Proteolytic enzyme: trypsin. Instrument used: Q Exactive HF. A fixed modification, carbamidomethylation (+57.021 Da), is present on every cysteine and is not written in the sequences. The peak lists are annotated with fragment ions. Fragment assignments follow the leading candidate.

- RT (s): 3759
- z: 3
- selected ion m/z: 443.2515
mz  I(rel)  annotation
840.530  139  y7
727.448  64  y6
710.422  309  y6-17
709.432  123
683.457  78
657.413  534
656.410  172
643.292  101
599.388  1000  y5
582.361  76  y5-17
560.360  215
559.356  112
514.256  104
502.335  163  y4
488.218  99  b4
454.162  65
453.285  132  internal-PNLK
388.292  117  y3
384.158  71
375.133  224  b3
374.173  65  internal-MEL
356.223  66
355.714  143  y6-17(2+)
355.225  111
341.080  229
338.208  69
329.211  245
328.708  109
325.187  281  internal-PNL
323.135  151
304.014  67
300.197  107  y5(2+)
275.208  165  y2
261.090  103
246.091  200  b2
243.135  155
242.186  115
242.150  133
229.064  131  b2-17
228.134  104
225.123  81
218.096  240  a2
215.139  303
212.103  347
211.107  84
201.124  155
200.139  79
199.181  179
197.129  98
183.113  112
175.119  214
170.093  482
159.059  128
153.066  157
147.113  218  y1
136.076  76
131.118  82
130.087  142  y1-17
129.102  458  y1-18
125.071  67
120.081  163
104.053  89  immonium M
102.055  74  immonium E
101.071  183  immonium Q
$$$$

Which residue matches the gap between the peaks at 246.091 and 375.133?
Measured gap 129.042 versus residue mass 129.043: a match to glutamate (E).

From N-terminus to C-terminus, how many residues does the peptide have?
Length: 11 residues.

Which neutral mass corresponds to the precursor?
Evaluating 3 × (m/z − 1.00728) gives 1326.733 Da.

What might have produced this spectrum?
* NMELLQPNLKK - high